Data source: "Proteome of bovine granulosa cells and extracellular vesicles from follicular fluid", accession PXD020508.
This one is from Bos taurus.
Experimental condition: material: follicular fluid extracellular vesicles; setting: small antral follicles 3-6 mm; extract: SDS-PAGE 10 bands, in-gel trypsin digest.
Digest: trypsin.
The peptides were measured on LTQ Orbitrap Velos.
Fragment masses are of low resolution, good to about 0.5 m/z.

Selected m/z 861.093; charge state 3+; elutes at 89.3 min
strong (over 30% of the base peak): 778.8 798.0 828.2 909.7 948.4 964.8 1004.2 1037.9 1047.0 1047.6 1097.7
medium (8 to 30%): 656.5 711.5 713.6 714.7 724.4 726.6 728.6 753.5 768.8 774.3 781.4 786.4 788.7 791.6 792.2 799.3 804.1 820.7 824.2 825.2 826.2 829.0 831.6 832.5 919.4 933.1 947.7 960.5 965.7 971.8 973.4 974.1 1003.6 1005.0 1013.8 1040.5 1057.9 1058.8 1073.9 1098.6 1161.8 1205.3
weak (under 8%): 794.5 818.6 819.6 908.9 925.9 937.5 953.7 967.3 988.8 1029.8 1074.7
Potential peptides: {"ATSQTFQYGGDLTNTFKAIQYAR": "90%"}
Modified residues: none
Calculated monoisotopic mass: 2580.2609 Da
Explained intensity: 24%
Protein match: Integrin alpha-2 (ITGA2, P53710)
Location: 227-249
Organism: Bos taurus
Stretches of unproven order: A1-T2, Q4-T5, F6-Q7, G9-D11, L12-R23
Identified fragments: 828.2 y15++; 909.7 y16++; 1097.7 y9+ or y19++; 1047.0 y18++; 713.6 y12++; 832.5 y7-NH3+; 1205.3 y21++; 1161.8 y20++; 967.3 b9-NH3+